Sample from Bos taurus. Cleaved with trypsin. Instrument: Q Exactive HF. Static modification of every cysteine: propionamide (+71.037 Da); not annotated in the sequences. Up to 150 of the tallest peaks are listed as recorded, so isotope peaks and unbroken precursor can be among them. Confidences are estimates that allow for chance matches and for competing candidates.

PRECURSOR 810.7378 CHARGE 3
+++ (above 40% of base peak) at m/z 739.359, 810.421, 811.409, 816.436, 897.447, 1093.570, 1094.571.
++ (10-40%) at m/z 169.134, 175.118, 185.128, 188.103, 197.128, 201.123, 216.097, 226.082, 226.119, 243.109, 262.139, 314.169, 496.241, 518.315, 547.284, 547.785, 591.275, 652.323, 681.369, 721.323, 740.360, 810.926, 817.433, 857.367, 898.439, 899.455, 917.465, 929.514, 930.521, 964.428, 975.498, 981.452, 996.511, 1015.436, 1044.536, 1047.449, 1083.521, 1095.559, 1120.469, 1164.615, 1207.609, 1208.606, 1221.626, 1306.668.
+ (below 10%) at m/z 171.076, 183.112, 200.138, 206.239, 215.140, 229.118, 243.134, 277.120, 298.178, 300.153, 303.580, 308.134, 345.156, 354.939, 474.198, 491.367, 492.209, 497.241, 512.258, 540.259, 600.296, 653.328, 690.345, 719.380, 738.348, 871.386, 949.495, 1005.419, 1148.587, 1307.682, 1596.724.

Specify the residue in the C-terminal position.
R (arginine).

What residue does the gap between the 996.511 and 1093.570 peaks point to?
A residue mass of 97.053, that of proline (P), matches the observed gap of 97.059.

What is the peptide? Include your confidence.
NTFEVFPVTSSGAPVSEYPFVR, probability 0.99

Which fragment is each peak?
175.12,y1
188.10,a2
216.10,b2
226.12,int. GAP
298.18,int. PVT
345.16,b3-H2O
474.20,b4-H2O
492.21,b4
518.32,y4
547.28,y9 2+
547.79,y9 2+ isotope
591.28,b5
681.37,y5
721.32,b6-NH3
738.35,b6
897.45,y7
996.51,y8
1093.57,y9
1094.57,y9 isotope
1164.62,y10
1221.63,y11

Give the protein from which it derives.
Disco interacting C (DIP2C, A0AAA9SDR2), residues 814 to 835.

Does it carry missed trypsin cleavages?
No site was missed.